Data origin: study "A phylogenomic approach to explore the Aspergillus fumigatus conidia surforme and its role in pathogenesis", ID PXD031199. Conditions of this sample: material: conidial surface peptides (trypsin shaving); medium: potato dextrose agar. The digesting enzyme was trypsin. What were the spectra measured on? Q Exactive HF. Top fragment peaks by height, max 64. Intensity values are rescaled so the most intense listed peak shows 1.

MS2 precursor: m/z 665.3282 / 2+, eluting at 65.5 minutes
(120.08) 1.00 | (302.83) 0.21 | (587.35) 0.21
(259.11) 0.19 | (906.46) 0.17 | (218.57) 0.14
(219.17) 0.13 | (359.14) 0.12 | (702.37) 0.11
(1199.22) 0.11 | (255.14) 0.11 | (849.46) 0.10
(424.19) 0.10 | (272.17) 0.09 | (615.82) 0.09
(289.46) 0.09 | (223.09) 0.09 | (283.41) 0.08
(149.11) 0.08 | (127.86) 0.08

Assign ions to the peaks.
120.08,imm. F
255.14,y2-NH3
259.11,b2-H2O
272.17,y2
424.19,b3
587.35,y5
702.37,y6
849.46,y7
906.46,y8

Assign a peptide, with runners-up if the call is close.
#1 [Acetyl]-SFFGFDTTLPR: 99%

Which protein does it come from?
DNA topoisomerase 2-associated protein pat1 (IFM46972_01474, A0A8H3N660, Aspergillus udagawae), residues 2 to 12 (other genes whose proteins hold it: 5).